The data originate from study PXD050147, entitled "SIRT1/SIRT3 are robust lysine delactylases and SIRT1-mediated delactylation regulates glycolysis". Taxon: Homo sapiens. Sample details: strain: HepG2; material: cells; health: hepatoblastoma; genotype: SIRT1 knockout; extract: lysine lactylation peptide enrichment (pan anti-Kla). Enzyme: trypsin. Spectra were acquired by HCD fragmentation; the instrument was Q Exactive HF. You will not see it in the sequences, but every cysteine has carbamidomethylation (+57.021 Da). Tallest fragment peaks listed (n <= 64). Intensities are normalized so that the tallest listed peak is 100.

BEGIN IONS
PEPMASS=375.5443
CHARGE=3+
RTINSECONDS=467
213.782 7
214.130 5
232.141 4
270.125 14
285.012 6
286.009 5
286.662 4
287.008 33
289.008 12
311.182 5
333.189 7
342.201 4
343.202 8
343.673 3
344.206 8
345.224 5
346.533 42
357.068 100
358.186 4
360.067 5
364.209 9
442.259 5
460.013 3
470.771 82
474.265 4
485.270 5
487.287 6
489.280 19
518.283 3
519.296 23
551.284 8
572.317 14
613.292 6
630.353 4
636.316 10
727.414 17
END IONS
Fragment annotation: internal PGR = 311.18, y3+ = 333.19, y9+++ = 346.53, y6++ = 364.21, y7++ = 442.26, y8++ = 470.77, y9++ = 519.30, y5+ = 630.35, y6+ = 727.41
Proposed sequence: SPGRPPK(lac)SAR
Confidence: 0.65
Competing matches: something else (0.35)